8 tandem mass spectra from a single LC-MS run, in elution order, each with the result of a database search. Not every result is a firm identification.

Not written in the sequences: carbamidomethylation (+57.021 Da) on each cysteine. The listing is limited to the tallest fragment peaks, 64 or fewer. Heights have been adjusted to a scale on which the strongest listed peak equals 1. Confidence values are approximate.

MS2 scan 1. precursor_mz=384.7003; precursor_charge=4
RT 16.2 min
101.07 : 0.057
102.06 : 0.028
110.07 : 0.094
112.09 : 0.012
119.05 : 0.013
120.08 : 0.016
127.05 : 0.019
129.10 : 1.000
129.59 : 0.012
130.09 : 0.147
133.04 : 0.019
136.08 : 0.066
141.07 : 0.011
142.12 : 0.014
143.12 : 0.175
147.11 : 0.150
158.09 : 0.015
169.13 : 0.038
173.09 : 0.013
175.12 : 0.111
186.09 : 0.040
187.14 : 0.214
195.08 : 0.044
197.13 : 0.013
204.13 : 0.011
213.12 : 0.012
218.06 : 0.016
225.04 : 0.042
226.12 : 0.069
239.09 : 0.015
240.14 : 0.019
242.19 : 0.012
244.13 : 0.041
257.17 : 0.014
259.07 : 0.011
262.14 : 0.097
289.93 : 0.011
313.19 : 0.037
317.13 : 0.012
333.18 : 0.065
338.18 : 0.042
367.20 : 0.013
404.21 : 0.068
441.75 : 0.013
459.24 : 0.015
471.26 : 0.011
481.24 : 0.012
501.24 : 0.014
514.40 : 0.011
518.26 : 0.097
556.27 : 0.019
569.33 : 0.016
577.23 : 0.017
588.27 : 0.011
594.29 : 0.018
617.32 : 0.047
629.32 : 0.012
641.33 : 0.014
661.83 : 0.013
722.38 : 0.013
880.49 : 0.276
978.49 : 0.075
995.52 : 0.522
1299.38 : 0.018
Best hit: TLKEM[Oxidation]GDKVNAADK (firm, 99%)
Molecular formula: C63H110N18O24S; Error: +3.9 ppm; From protein: Chaperone protein DnaK (dnaK, A0AA87TFF2)
Fragment matches: 147.11 y1, 262.14 y2, 333.18 y3, 404.21 y4, 518.26 y5, 617.32 y6, 459.24 y9²⁺, 129.10 y1-H2O, 130.09 y1-NH3, 244.13 y2-H2O, 588.27 y11-H2O²⁺, 197.13 b2-H2O, 629.32 b12-NH3²⁺, 187.14 a2, 102.06 immonium E

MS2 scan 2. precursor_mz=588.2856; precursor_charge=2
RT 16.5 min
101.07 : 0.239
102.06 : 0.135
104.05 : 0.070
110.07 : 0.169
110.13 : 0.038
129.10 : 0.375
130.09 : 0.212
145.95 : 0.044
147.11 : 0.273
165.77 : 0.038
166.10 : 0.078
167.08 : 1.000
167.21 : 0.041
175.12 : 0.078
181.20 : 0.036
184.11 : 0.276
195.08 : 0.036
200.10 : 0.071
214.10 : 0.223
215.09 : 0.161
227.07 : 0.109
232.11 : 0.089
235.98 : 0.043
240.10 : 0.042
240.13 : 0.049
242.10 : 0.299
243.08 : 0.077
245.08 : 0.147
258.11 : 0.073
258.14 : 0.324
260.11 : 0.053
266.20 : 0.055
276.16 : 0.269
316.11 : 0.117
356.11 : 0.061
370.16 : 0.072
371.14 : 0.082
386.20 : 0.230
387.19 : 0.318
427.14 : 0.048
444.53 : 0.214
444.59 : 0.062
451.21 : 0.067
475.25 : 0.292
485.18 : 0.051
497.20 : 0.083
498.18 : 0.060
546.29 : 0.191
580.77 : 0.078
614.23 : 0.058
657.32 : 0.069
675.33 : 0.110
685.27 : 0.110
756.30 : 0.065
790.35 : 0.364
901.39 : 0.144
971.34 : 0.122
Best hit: no confident match

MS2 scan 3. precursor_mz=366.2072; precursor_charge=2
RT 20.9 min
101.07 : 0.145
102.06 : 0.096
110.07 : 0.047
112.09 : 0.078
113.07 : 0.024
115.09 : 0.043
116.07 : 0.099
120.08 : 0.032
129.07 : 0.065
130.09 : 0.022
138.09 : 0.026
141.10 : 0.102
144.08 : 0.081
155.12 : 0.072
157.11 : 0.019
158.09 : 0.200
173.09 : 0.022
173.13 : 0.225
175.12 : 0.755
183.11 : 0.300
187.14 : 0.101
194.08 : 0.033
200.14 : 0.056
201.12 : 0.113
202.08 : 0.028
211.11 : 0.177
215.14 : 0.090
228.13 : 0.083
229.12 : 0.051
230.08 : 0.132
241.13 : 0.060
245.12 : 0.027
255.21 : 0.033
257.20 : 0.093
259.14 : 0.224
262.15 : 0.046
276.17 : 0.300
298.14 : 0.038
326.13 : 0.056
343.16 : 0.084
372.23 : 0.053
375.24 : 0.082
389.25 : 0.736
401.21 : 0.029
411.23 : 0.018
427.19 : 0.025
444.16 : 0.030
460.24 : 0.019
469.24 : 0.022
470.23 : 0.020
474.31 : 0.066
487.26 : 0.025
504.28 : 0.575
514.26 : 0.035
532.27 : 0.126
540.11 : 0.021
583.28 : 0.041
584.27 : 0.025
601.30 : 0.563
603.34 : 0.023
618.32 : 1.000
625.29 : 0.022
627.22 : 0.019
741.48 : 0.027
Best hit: GAEVLSR (fair, 75%); or something unlisted (speculative, 25%)
Fragment matches: 175.12 y1, 262.15 y2, 375.24 y3, 474.31 y4, 603.34 y5, 129.07 b2, 157.11 y1-H2O, 158.09 y1-NH3, 245.12 y2-NH3, 101.07 a2, 102.06 immonium E, 112.09 immonium R-NH3

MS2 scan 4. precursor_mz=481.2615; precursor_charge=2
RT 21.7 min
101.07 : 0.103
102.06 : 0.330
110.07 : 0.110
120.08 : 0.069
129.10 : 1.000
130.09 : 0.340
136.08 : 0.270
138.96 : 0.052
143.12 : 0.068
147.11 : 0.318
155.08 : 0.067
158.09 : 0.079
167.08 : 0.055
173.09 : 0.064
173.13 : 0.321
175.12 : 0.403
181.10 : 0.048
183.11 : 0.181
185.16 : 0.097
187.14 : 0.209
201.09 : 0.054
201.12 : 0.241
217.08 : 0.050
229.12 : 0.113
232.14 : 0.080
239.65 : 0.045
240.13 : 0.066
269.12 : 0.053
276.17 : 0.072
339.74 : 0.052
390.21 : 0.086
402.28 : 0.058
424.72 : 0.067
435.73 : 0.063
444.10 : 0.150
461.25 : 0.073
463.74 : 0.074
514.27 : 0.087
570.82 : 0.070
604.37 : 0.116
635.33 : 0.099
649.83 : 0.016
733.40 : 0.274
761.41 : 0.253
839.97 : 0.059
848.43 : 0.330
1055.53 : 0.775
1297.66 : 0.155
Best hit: IDEAMKVR (good, 85%); or something unlisted (speculative, 15%)
Molecular formula: C40H72N12O13S; Error: +2.3 ppm; From protein: Glutamate dehydrogenase (HMPREF9195_02299, A0AA87NKC4)
Fragment matches: 175.12 y1, 402.28 y3, 604.37 y5, 733.40 y6, 848.43 y7, 424.72 y7²⁺, 229.12 b2, 158.09 y1-NH3, 201.12 a2, 102.06 immonium E

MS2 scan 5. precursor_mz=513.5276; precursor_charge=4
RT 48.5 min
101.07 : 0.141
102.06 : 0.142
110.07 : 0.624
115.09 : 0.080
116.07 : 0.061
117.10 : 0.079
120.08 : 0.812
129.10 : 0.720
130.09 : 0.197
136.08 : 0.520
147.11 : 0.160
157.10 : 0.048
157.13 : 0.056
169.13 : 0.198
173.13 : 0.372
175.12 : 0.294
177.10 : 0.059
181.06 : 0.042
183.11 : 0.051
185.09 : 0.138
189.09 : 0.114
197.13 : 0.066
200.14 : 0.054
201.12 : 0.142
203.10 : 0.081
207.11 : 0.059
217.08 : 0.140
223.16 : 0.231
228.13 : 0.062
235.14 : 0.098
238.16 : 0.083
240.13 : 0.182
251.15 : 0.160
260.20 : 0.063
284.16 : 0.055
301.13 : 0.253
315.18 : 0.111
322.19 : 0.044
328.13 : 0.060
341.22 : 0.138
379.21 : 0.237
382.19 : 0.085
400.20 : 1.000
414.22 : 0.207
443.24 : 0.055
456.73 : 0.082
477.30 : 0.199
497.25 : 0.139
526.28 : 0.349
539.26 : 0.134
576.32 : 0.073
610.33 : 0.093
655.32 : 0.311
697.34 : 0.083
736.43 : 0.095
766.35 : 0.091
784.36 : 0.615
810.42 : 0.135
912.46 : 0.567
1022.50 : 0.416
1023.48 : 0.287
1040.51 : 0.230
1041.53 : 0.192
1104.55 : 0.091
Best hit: none found
Several fragments fit a peptide of similar m/z: VYHIPVTTVQKEEFGFR (4+), giving 175.12 y1, 322.19 y2, 379.21 y3, 400.20 b3, 526.28 y4, 610.33 b5, 655.32 y5, 784.36 y6, 912.46 y7, 1040.51 y8

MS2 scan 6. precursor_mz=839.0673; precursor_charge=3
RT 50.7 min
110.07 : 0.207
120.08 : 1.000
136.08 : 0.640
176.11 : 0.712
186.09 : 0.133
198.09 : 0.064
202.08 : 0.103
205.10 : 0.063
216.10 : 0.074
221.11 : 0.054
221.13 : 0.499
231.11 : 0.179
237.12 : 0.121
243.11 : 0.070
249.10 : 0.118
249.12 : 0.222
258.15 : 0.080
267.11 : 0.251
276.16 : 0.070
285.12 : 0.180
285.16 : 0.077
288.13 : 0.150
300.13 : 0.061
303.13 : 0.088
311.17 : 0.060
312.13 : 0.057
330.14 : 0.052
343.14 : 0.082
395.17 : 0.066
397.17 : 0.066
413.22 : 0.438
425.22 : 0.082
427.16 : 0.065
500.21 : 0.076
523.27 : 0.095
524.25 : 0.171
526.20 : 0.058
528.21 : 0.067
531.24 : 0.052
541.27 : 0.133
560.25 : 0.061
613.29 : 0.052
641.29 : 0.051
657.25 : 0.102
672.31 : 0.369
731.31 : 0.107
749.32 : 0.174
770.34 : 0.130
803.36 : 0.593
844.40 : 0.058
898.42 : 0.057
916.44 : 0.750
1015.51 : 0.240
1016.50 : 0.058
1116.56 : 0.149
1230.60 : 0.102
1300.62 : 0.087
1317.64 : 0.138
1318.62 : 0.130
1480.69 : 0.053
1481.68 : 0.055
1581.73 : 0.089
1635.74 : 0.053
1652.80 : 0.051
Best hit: unassigned
Several fragments fit a peptide of similar m/z: FTGSGGANGIATYSNTVIMMQHEK (3+), giving 249.12 b2, 276.16 y2, 413.22 y3, 541.27 y4, 672.31 y5, 749.32 b9, 803.36 y6, 916.44 y7, 1015.51 y8, 1116.56 y9, 1230.60 y10, 1480.69 y12

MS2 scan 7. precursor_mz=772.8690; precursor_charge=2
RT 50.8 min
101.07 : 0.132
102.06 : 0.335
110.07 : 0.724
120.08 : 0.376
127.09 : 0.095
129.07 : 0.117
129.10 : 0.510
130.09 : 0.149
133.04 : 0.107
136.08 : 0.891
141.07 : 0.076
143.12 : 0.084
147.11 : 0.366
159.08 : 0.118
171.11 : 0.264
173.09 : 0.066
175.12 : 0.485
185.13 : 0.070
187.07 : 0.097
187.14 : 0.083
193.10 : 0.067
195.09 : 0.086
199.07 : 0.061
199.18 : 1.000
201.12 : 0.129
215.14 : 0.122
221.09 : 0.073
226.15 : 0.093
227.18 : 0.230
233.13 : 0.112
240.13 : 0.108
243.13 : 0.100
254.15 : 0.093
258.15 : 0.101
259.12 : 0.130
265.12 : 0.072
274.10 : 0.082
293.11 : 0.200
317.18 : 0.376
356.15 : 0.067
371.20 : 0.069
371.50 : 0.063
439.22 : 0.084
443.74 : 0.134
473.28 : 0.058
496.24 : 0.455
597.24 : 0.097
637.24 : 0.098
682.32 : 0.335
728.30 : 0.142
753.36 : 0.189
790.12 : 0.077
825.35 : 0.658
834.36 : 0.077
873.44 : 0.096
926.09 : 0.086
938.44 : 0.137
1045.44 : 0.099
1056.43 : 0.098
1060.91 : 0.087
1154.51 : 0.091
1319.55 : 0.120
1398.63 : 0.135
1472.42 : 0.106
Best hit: ILSGEYEAWGYEK (good, 95%)
Molecular formula: C72H101N15O23; Error: +2.6 ppm; From protein: 4-diphosphocytidyl-2-C-methyl-D-erythritol kinase (ispE, A0AA87NU46)
Fragment matches: 147.11 y1, 439.22 y3, 496.24 y4, 682.32 y5, 753.36 y6, 227.18 b2, 1398.63 b12, 129.10 y1-H2O, 130.09 y1-NH3, 258.15 y2-H2O, 199.18 a2, 274.10 int(SGE), 102.06 immonium E, 136.08 immonium Y

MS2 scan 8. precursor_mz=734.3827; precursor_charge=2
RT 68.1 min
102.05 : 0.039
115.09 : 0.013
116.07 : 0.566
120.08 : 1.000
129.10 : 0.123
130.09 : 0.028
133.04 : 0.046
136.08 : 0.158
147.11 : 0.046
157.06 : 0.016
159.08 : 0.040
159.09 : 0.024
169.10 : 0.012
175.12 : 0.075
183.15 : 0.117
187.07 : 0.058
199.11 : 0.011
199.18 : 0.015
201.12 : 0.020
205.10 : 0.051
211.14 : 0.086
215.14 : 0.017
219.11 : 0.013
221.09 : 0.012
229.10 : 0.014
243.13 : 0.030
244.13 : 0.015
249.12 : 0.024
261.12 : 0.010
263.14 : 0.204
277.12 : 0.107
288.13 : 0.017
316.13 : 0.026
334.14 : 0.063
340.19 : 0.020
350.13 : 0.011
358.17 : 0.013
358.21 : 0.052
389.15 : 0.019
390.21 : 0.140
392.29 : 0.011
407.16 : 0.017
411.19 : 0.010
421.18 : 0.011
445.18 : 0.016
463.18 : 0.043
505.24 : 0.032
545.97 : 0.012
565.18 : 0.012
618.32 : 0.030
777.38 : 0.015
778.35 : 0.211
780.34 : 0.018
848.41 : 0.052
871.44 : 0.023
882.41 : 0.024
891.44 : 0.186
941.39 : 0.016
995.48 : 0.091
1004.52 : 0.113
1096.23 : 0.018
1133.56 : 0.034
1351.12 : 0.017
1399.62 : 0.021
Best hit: LKDAGYEAFPIFP (fair, 70%); or something unlisted (speculative, 30%)
Fragment matches: 116.07 y1, 263.14 y2, 777.38 b7, 848.41 b8, 995.48 b9, 358.21 y3-H2O, 340.19 b3-NH3, 159.08 int(DA-CO), 183.15 int(PI-CO), 187.07 int(DA), 211.14 int(PI), 219.11 int(AF), 221.09 int(GY), 244.13 int(KD), 350.13 int(GYE), 407.16 int(DAGY), 421.18 int(AGYE), 102.05 immonium E, 120.08 immonium F, 136.08 immonium Y

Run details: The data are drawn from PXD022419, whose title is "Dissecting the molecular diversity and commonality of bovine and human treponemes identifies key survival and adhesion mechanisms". Conditions of this sample: material: cell pellet. Digest: trypsin. For these measurements the instrument was Q Exactive.